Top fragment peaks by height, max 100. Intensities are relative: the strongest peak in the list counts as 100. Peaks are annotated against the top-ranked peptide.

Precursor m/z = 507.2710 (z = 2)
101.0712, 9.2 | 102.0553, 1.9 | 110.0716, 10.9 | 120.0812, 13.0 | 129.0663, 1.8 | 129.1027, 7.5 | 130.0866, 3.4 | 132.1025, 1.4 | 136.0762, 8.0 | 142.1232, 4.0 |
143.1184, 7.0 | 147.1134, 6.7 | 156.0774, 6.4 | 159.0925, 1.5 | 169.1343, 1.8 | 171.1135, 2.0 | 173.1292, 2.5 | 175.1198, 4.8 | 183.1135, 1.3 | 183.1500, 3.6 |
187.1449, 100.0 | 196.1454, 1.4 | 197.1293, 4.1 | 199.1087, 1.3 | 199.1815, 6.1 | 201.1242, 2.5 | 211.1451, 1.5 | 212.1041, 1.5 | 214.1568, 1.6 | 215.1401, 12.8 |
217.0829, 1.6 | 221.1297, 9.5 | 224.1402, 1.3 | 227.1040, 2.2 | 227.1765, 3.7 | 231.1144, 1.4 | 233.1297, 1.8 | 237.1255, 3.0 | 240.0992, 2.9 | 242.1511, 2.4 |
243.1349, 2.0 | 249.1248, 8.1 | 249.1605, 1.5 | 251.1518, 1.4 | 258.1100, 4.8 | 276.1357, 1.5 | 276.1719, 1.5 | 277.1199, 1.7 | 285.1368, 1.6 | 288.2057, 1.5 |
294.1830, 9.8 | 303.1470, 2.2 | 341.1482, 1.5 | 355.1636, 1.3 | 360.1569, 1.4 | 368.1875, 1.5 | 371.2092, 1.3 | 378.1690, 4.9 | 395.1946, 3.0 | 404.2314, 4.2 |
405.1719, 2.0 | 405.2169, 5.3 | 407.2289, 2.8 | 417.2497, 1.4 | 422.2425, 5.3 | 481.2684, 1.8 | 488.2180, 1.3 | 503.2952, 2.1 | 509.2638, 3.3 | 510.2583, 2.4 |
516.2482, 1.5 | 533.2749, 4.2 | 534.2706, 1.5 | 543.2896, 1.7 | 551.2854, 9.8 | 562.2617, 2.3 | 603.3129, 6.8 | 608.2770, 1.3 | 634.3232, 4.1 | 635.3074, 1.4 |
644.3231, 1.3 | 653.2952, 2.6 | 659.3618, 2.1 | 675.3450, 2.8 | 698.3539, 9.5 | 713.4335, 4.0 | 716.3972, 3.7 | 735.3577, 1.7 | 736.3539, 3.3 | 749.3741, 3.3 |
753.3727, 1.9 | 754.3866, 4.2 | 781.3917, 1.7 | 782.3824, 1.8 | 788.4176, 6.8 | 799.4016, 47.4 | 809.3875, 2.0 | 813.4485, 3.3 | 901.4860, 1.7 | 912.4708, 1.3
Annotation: y1 +K (147.1134), y2 +F (294.1830), y3 +Q (422.2425), y4 +E (551.2854), y5 +F (698.3539), y6 +T (799.4016), b2 +TI (215.1401), y1-H2O (129.1027), y1-NH3 (130.0866), y2-H2O (276.1719), y3-H2O (404.2314), y3-NH3 (405.2169), y4-H2O (533.2749), y6-H2O (781.3917), y6-NH3 (782.3824), b2-H2O (197.1293), a2 (187.1449), int(TF-CO) (221.1297), int(TF-H2O) (231.1144), int(EQ-H2O) (240.0992), int(TF) (249.1248), int(EQ) (258.1100), int(QF) (276.1357), int(FE) (277.1199), int(TFE-H2O) (360.1569), int(TFE) (378.1690), immonium Q (101.0712), immonium E (102.0553), immonium F (120.0812)
Possible peptides:
#1 TITFEQFK - 0.99
Chemical formula: C48H72N10O14; Backbone bonds with an ion: 6 of 7; From protein: Tubulin polymerization-promoting protein (LOC113929772, A0A6J2E3K9); Residues: 112-119; Organism: Zalophus californianus; Stretches of unproven order: T1-I2

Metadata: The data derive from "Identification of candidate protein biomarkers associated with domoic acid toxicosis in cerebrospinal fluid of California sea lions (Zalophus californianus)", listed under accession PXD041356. The sample originates from Zalophus californianus. Recorded for this sample: material: cerebrospinal fluid; setting: stranded animals in rehabilitation, collected post-mortem. Cleaved with trypsin. Spectra from Orbitrap Fusion Lumos.